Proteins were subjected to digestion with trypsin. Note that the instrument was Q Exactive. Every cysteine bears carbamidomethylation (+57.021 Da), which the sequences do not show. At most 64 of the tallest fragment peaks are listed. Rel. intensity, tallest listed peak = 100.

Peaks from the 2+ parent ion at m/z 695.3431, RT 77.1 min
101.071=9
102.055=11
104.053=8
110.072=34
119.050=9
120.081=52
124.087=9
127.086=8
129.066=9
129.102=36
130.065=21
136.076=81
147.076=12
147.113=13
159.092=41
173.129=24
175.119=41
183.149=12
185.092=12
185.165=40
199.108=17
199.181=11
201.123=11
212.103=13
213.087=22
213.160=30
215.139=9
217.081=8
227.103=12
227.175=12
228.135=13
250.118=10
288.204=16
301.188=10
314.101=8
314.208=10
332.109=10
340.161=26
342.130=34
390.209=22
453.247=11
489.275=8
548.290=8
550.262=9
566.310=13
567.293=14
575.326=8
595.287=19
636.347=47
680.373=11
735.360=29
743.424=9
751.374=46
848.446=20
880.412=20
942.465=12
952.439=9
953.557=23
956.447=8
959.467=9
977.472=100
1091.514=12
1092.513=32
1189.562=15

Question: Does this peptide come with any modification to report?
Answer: No reportable modification.

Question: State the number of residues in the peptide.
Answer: 11 residues in total.

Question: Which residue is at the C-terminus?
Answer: Arginine (R).

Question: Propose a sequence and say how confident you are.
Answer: ISPDELCTWLR (99%)

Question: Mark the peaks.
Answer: 102.055 -> E immonium, 159.092 -> W immonium, 173.129 -> a2, 175.119 -> y1, 201.123 -> b2, 288.204 -> y2, 342.130 -> int PDE, 575.326 -> y4, 595.287 -> y9 2+, 735.360 -> y5, 848.446 -> y6, 959.467 -> y7-H2O, 1092.513 -> y8, 1189.562 -> y9

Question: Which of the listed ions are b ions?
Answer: b2.

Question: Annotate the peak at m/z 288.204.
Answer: Ion y2 is the peak at m/z 288.204: the last 2 residues (LR), charge 1+.

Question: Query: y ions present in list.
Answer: y1, y2, y4, y5, y6, y8 and y9.

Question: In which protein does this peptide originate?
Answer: EF-hand domain-containing protein (DPMN_091433, A0A9D4R0Q2), residues 65 to 75; number of other genes with the same peptide: 1.